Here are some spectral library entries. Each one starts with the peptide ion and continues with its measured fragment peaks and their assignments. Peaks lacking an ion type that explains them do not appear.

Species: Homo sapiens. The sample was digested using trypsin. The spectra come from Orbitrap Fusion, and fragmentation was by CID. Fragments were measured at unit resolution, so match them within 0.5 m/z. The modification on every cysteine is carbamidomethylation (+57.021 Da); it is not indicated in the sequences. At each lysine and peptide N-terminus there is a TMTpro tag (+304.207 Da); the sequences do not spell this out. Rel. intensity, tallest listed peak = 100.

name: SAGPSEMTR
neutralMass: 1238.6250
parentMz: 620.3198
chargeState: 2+
x: [392.16, 407.29, 463.30, 520.37, 605.31, 611.19, 720.36, 777.34, 833.49, 834.43, 848.45, 964.55, 1065.58, 1066.60]
rel: [25, 26, 11, 15, 12, 100, 16, 12, 41, 10, 14, 15, 16, 10]
annotation: ["b1", "y3", "b2", "b3", "y5-H2O", "prec-H2O²⁺", "y6", "y7", "b6", "b6 isotope", "y8", "b7", "b8", "b8 isotope"]
Est. probability: 99%